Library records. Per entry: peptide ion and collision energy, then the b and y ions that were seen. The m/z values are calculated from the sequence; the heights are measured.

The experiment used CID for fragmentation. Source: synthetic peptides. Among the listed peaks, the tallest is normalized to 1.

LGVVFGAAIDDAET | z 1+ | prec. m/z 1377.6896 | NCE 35
516.318,0.03 "b(5)"
573.340,0.03 "b(6)"
644.377,0.07 "b(7)"
663.283,0.02 "y(6)"
715.414,0.26 "b(8)"
734.320,0.03 "y(7)"
805.357,0.03 "y(8)"
828.498,0.31 "b(9)"
862.379,0.10 "y(9)"
943.525,0.15 "b(10)"
1009.447,0.29 "y(10)"
1058.552,0.23 "b(11)"
1108.516,0.08 "y(11)"
1129.589,0.30 "b(12)"
1207.584,0.02 "y(12)"
1258.631,1.00 "b(13)"

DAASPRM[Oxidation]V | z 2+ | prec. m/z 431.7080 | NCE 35
187.071,0.37 "b(2)"
258.108,0.43 "b(3)"
259.641,0.01 "y(4)++"
265.122,0.01 "y(2)"
299.651,0.03 "b(6)++"
303.157,0.04 "y(5)++"
338.676,0.46 "y(6)++"
345.140,0.56 "b(4)"
373.169,0.07 "b(7)++"
374.195,0.02 "y(7)++"
421.223,0.01 "y(3)"
518.276,1.00 "y(4)"
605.308,0.90 "y(5)"
676.345,0.44 "y(6)"
745.330,0.04 "b(7)"

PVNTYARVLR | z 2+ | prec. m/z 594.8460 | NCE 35
175.119,0.17 "y(1)"
197.128,0.10 "b(2)"
288.203,0.05 "y(2)"
311.171,0.16 "b(3)"
387.271,0.10 "y(3)"
389.240,0.05 "y(6)++"
401.714,0.09 "b(7)++"
412.219,0.07 "b(4)"
439.764,0.12 "y(7)++"
451.248,0.07 "b(8)++"
496.785,0.34 "y(8)++"
507.790,0.10 "b(9)++"
543.373,0.09 "y(4)"
546.320,0.14 "y(9)++"
575.282,0.07 "b(5)"
614.410,0.09 "y(5)"
646.320,0.05 "b(6)"
777.473,0.10 "y(6)"
802.421,0.14 "b(7)"
878.521,0.05 "y(7)"
901.489,0.14 "b(8)"
992.564,0.10 "y(8)"
1014.573,1.00 "b(9)"

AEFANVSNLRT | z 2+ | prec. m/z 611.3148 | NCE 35
201.087,0.04 "b(2)"
276.167,0.13 "y(2)"
348.155,0.09 "b(3)"
389.251,0.13 "y(3)"
402.222,0.01 "y(7)++"
419.193,0.08 "b(4)"
503.294,0.15 "y(4)"
511.275,0.39 "y(9)++"
533.235,0.07 "b(5)"
551.786,1.00 "b(10)++"
575.796,0.01 "y(10)++"
590.326,0.76 "y(5)"
632.304,0.26 "b(6)"
689.394,0.18 "y(6)"
719.336,0.05 "b(7)"
803.437,0.28 "y(7)"
833.379,0.06 "b(8)"
874.474,0.14 "y(8)"
946.463,0.13 "b(9)"
1021.543,0.12 "y(9)"
1102.564,0.01 "b(10)"

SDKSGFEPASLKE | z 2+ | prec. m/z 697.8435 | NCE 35
276.155,0.11 "y(2)"
322.684,0.02 "y(6)++"
331.161,0.08 "b(3)"
387.206,0.02 "y(7)++"
389.239,0.05 "y(3)"
418.193,0.08 "b(4)"
424.693,0.02 "b(8)++"
460.211,0.02 "b(9)++"
475.215,0.05 "b(5)"
476.271,0.11 "y(4)"
503.727,0.04 "b(10)++"
532.767,0.06 "y(10)++"
547.309,0.05 "y(5)"
560.269,0.07 "b(11)++"
596.814,1.00 "y(11)++"
622.283,0.21 "b(6)"
624.317,0.40 "b(12)++"
644.361,0.85 "y(6)"
654.328,0.11 "y(12)++"
751.326,0.51 "b(7)"
773.404,0.18 "y(7)"
848.378,0.04 "b(8)"
919.416,0.16 "b(9)"
920.472,0.19 "y(8)"
977.494,0.35 "y(9)"
1006.448,0.16 "b(10)"
1064.526,0.68 "y(10)"
1119.532,0.53 "b(11)"
1192.621,0.02 "y(11)"
1247.627,0.03 "b(12)"

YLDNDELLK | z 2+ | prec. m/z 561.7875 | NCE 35
260.197,0.03 "y(2)"
277.155,0.20 "b(2)"
373.281,0.02 "y(3)"
392.182,0.05 "b(3)"
480.256,0.03 "y(8)++"
502.324,0.04 "y(4)"
506.225,0.01 "b(4)"
617.350,0.04 "y(5)"
621.251,0.03 "b(5)"
731.393,0.09 "y(6)"
846.420,1.00 "y(7)"
863.378,0.01 "b(7)"
959.504,0.09 "y(8)"
976.462,0.03 "b(8)"

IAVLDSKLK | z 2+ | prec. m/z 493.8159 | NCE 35
147.113,0.03 "y(1)"
185.128,0.40 "b(2)"
260.197,0.04 "y(2)"
284.197,0.25 "b(3)"
352.221,0.02 "y(6)++"
388.292,0.02 "y(3)"
397.281,0.07 "b(4)"
401.755,1.00 "y(7)++"
437.274,0.49 "y(8)++"
475.324,0.26 "y(4)"
512.308,0.06 "b(5)"
590.351,0.58 "y(5)"
599.340,0.01 "b(6)"
703.435,0.83 "y(6)"
727.435,0.04 "b(7)"
802.503,0.90 "y(7)"
840.519,0.14 "b(8)"
873.540,0.19 "y(8)"

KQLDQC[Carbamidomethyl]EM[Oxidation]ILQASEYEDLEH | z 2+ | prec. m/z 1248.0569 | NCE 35
398.203,0.11 "y(3)"
485.272,0.37 "b(4)"
513.230,0.19 "y(4)"
613.330,0.07 "b(5)"
642.273,0.15 "y(5)"
737.855,0.04 "b(12)++"
773.361,0.07 "b(6)"
805.336,0.48 "y(6)"
902.404,0.22 "b(7)"
934.379,0.26 "y(7)"
1021.411,0.81 "y(8)"
1049.439,0.22 "b(8)"
1063.438,0.04 "y(17)++"
1092.448,1.00 "y(9)"
1106.001,0.07 "b(18)++"
1162.523,0.59 "b(9)"
1170.522,0.26 "b(19)++"
1184.009,0.07 "y(19)++"
1220.507,0.41 "y(10)"
1275.607,0.52 "b(10)"
1333.591,0.81 "y(11)"
1403.666,0.52 "b(11)"
1446.675,0.26 "y(12)"
1474.703,0.44 "b(12)"
1561.735,0.15 "b(13)"
1593.710,0.15 "y(13)"
1690.777,0.22 "b(14)"
1722.753,0.07 "y(14)"
1853.841,0.11 "b(15)"
1882.783,0.07 "y(15)"
1982.883,0.11 "b(16)"

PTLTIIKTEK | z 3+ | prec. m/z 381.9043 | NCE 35
147.113,0.22 "y(1)"
199.108,0.16 "b(2)"
253.153,0.07 "y(4)++"
276.155,0.04 "y(2)"
309.695,0.24 "y(5)++"
312.192,0.05 "b(3)"
366.237,0.12 "y(6)++"
377.203,0.05 "y(3)"
413.239,0.23 "b(4)"
416.761,0.33 "y(7)++"
434.779,0.02 "b(8)++"
473.303,0.67 "y(8)++"
499.300,0.25 "b(9)++"
505.298,0.43 "y(4)"
523.826,1.00 "y(9)++"
526.324,0.34 "b(5)"
618.382,0.26 "y(5)"
639.408,0.13 "b(6)"
731.466,0.12 "y(6)"
767.503,0.02 "b(7)"
832.514,0.18 "y(7)"